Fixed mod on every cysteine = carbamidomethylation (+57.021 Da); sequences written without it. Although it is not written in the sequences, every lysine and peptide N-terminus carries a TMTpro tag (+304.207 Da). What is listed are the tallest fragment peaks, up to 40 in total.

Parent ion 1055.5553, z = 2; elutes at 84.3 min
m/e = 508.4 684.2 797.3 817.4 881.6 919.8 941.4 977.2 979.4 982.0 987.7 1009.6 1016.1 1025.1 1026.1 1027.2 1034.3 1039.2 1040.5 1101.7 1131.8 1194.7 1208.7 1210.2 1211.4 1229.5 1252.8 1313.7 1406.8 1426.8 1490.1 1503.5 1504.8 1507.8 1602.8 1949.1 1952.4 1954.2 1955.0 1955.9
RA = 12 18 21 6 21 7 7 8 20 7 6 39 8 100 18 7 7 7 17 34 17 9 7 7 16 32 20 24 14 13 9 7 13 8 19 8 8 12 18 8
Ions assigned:
508.4	y2 +GK
881.6	y5 +PYI
1131.8	y7 +SY
1504.8	y10 +EED
979.4	b6
1229.5	b8 +SY
1602.8	b11 +PYI
1211.4	b8-H2O
What it could be: {"GIMEEDSYPYIGK": "90%"}
Modifications: only the fixed ones | Calculated mass: 2109.0949 Da | Share of listed intensity explained: 24% | Bonds covered: 4 of 12 | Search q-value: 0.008 | Taxon: Mus musculus | Order taken from the database: G1-M3, E4-D6, S7-Y8, P9-I11, G12-K13

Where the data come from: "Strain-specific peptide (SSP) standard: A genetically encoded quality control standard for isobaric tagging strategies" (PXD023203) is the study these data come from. The sample derives from Mus musculus. The sample: material: liver; mixed channels: liver from 8 mouse strains (129S1/SvImJ, A/J, C57BL/6J, CAST/EiJ, NOD/ShiLtJ, NZO/HlLtJ, PWK/PhJ, WSB/EiJ). Proteolysis: trypsin. Fragmentation by CID; spectra measured on Orbitrap Eclipse. Fragment m/z values are accurate only to about 0.5.